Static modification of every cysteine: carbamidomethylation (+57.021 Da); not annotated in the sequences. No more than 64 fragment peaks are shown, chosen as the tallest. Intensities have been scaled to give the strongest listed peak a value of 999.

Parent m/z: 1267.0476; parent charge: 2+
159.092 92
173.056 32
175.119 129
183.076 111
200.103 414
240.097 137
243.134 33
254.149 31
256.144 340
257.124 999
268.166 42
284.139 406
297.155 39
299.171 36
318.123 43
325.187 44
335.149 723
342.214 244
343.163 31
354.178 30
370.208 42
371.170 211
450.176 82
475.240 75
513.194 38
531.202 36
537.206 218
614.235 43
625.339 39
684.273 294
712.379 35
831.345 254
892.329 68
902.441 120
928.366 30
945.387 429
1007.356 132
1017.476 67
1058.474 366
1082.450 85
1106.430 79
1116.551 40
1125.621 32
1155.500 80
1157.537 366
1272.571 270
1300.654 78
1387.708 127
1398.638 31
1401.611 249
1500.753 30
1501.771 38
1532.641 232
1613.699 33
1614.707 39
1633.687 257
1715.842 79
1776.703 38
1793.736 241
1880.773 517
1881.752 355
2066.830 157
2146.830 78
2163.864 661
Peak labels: 175.119 y1 +R, 335.149 y2 +C, 450.176 y3 +D, 537.206 y4 +S, 684.273 y5 +F, 831.345 y6 +F, 945.387 y7 +N, 1058.474 y8 +L, 1157.537 y9 +V, 1272.571 y10 +D, 1401.611 y11 +E, 1532.641 y12 +M, 1633.687 y13 +T, 1793.736 y14 +C, 1880.773 y15 +S, 2066.830 y16 +W, 1082.450 y17++ +P, 200.103 b2 +AQ, 257.124 b3 +G, 370.208 b4 +L, 318.123 y2-NH3, 928.366 y7-NH3, 1776.703 y14-NH3, 183.076 b2-NH3, 240.097 b3-NH3, 342.214 a4, 256.144 internal PW-CO, 268.166 internal GLP, 284.139 internal PW, 299.171 internal QGL, 371.170 internal PWS, 531.202 internal PWSC, 159.092 immonium W
Peptide call: AQGLPWSCTMEDVLNFFSDCR
Match probability: 0.99
Competing matches: -
Molecular formula: C109H161N29O35S3
Theoretical neutral mass: 2532.0872 Da
Matched intensity: 75%
Backbone bonds with an ion: 19 of 20
Protein's organism: Homo sapiens
Observed mass: 2532.081 Da
Order taken from the database: A1-Q2

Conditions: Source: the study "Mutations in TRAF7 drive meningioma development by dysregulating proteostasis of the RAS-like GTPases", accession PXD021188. Source species: Homo sapiens. The study asks how loss of the E3 ubiquitin ligase TRAF7, mutated in meningioma, rewires the proteome of primary meningeal cells. These shotgun proteome runs likely compare TRAF7 knockdown (shTRAF7) with GFP control knockdown (shGFP), in triplicate. Sample conditions: material: primary meningeal cells; extract: tryptic digest, total proteome. The proteins underwent trypsin digestion. Instrument = Q Exactive HF.